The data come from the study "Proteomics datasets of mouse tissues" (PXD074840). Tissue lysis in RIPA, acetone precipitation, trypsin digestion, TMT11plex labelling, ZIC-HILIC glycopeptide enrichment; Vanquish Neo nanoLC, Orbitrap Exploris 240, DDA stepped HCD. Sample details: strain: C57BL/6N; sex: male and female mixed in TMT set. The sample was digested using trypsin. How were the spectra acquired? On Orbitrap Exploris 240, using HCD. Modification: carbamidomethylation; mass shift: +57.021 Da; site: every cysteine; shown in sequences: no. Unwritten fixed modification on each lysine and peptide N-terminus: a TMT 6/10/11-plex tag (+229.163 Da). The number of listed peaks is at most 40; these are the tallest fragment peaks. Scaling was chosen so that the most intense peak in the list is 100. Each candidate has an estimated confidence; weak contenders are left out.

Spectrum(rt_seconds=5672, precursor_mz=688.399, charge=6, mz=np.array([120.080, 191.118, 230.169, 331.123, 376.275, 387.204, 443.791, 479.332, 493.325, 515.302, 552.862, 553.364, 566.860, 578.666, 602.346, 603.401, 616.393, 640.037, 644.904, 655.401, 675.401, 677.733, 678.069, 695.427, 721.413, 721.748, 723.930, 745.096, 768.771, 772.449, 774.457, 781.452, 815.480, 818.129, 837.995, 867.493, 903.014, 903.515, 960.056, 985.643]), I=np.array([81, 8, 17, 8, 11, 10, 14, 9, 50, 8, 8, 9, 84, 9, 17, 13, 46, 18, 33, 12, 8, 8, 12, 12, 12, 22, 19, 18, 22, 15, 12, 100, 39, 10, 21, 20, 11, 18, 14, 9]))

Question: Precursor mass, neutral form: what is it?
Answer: Multiplying (m/z − 1.00728) by 6 gives a neutral mass of 4124.350 Da.

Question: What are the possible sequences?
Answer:
1. KVEAVFVGTGDLFAAMLLAWTHKHPDNLK [confident]

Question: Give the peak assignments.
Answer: 120.08 [F immonium] | 230.17 [whole tag] | 331.12 [GTGD internal] | 376.28 [y1] | 387.20 [AAML internal] | 443.79 [b4 2+] | 493.33 [b5 2+] | 566.86 [b6 2+] | 578.67 [y10 3+] | 602.35 [y11 3+] | 603.40 [y3] | 616.39 [b7 2+] | 640.04 [y12 3+] | 644.90 [b8 2+] | 655.40 [y7 2+] | 677.73 [y13 3+] | 678.07 [y13 3+ isotope] | 695.43 [b9 2+] | 721.41 [y14 3+] | 721.75 [y14 3+ isotope] | 745.10 [y15 3+] | 768.77 [y16 3+] | 772.45 [b11-H2O 2+] | 774.46 [y9 2+] | 781.45 [b11 2+] | 815.48 [y5] | 838.00 [b12 2+] | 867.49 [y10 2+] | 903.01 [y11 2+] | 903.52 [y11 2+ isotope] | 985.64 [b5]

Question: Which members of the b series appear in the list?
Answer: b4, b5, b6, b7, b8, b9, b11 and b12.